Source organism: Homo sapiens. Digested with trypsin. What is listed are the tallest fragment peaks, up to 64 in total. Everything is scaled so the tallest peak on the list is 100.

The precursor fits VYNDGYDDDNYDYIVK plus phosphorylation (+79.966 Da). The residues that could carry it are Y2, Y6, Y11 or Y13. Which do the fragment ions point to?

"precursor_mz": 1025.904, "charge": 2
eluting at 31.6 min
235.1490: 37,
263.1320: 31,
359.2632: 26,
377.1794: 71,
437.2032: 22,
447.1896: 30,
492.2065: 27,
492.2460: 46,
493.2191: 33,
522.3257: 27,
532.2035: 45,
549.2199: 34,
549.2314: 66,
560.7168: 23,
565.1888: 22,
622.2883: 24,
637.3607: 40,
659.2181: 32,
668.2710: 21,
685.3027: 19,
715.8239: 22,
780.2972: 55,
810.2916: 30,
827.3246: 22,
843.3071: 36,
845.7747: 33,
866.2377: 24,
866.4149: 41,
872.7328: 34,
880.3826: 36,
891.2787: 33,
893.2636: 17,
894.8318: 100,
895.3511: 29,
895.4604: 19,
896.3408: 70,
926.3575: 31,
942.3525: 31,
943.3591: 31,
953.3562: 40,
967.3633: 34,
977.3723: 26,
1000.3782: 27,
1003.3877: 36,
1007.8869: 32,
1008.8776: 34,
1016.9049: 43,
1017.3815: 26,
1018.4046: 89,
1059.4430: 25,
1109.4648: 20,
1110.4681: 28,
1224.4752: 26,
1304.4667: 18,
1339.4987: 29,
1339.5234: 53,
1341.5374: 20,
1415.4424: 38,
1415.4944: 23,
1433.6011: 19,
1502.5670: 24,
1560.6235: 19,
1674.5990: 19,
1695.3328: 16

What is seen for y4 at 522.3257 and y5 at 637.3607 fits Y11 and does not fit Y13. The modification must be on Y11, not on Y6, to fit y6 at 880.3826, b8 at 942.3525 and y10 at 1339.4987. The modification must be on Y11, not on Y2, to fit b3 at 377.1794, b5 at 549.2314 and y14^2 at 894.8318. Position of the modification: Y11. Written out: VYNDGYDDDNY[+79.9663]DYIVK.

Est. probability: 98%
Peak labels:
894.8318  y14^2
377.1794  b3
549.2314  b5
780.2972  y12^2
532.2035  b5-NH3
1016.9049  parent-H2O^2
637.3607  y5
880.3826  y6
967.3633  y15-H2O^2
942.3525  b8
943.3591  b8 M+1
810.2916  b7-NH3
1339.4987  y10
492.2065  b4
522.3257  y4
359.2632  y3
1224.4752  y9
1017.3815  parent-NH3^2
1502.5670  y11
827.3246  b7
1109.4648  y8
1674.5990  y13